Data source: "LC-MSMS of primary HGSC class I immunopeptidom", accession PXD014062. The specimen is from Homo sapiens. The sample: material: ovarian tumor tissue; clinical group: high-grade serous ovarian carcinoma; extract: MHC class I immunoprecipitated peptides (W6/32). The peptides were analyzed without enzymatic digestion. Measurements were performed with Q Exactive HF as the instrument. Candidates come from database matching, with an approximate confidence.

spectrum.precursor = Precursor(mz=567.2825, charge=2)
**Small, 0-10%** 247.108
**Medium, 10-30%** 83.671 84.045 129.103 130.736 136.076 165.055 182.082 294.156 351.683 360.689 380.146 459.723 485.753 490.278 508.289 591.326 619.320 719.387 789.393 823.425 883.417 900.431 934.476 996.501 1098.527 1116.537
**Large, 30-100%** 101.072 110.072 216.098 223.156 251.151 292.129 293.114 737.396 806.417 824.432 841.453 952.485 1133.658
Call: HLKETQSQY
Probability: 0.99
PTMs: none
Formula: C49H76N14O17
Monoisotopic mass: 1132.5513 Da
Protein match: Neurabin-1 (PPP1R9A, Q9ULJ8)
Protein positions: 749-757
Organism: Homo sapiens
Ion assignments: 182.082 [y(1)], 883.417 [y(7)], 996.501 [y(8)], 251.151 [b(2)], 508.289 [b(4)], 737.396 [b(6)], 824.432 [b(7)], 952.485 [b(8)], 292.129 [y(2)-H2O], 293.114 [y(2)-NH3], 380.146 [y(3)-NH3], 490.278 [b(4)-H2O], 591.326 [b(5)-H2O], 719.387 [b(6)-H2O], 360.689 [b(6)-NH3^2+], 806.417 [b(7)-H2O], 934.476 [b(8)-H2O], 223.156 [a(2)], 216.098 [internal-QS], 84.045 [E-H2O immonium], 101.072 [Q immonium], 110.072 [H immonium], 136.076 [Y immonium]